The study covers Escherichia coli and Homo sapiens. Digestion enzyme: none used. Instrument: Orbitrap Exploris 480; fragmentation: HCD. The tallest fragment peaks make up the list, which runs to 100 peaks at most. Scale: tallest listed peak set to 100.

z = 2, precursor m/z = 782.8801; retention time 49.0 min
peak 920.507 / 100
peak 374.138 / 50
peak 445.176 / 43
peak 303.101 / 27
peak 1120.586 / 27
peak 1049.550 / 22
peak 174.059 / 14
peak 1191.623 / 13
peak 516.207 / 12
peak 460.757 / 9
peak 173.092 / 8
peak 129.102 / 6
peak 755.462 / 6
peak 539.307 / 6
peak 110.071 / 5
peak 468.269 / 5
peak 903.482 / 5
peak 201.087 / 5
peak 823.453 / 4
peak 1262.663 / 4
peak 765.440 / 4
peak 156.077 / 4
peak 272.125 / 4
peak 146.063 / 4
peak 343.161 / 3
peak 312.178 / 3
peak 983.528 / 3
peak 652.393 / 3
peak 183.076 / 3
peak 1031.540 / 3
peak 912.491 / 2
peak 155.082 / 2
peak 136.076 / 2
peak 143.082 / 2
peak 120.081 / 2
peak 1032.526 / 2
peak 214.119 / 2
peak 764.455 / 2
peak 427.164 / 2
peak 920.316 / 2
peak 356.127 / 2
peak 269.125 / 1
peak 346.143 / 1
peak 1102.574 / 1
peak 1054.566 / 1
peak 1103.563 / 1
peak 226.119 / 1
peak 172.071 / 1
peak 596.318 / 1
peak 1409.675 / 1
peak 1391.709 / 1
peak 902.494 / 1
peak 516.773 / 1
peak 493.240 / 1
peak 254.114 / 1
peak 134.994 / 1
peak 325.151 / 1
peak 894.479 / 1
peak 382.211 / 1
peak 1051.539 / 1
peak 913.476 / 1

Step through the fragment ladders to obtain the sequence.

Precursor m/z 782.8801 at 2+ works out to 1563.746 Da neutral mass.

The y ladder begins at 19.018 (water plus a proton) and is read from the C-terminus:
y1 156.077: +137.059 = H
y2 312.178: +156.101 = R
y 468.269: +156.091 = a gap that may be R, or G + V (this step gives no order)
y 539.307: +71.038 = A
y 652.393: +113.086 = L/I
y 823.453: +171.060 = a gap that may be G + N (this step gives no order)
y 920.507: +97.054 = P
y 1049.550: +129.043 = E
y 1120.586: +71.036 = A
y 1191.623: +71.037 = A
y 1262.663: +71.040 = A
y 1391.709: +129.046 = E
From the final y ion to the whole peptide (MH+): 173.04 = M with the terminal +42.01

From a start of one proton (1.007), the b ions read from the N-terminal end:
b1 174.059: +173.052 = M with the terminal +42.01
b2 303.101: +129.042 = E
b3 374.138: +71.037 = A
b4 445.176: +71.038 = A
b5 516.207: +71.031 = A
b 1409.675: +893.468 = a gap that this step does not resolve
From the last b ion to the whole peptide (MH+ - H2O): 137.07 = H

These singly charged ions give only part of the sequence: (+42.01)-MEAAAEP{171.060}LA{156.091}RH. L is written for L/I.

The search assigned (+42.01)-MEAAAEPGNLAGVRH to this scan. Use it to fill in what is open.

- GN: calculated 171.064, observed 171.060
- GV: calculated 156.090, observed 156.091
The whole peptide comes to 1563.746 Da, against 1563.746 measured.

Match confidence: confident
Assigned peaks: {"110.07": "imm. H", "143.08": "internal AA", "146.06": "a1", "155.08": "internal PG", "156.08": "y1", "172.07": "internal GN", "173.09": "internal EA-CO", "174.06": "b1", "183.08": "internal EA-H2O", "201.09": "internal EA", "214.12": "internal AAA", "254.11": "internal EAA-H2O", "269.13": "internal PGN", "272.13": "internal EAA", "303.10": "b2", "312.18": "y2", "343.16": "internal EAAA", "346.14": "a3", "356.13": "b3-H2O", "374.14": "b3", "382.21": "internal PGNL", "427.16": "b4-H2O", "445.18": "b4", "460.76": "y9++", "468.27": "y4", "516.21": "b5", "539.31": "y5", "596.32": "y12++", "652.39": "y6", "823.45": "y8", "903.48": "y9-NH3", "920.51": "y9", "1031.54": "y10-H2O", "1032.53": "y10-NH3", "1049.55": "y10", "1102.57": "y11-H2O", "1103.56": "y11-NH3", "1120.59": "y11", "1191.62": "y12", "1262.66": "y13", "1391.71": "y14", "1409.68": "b14"}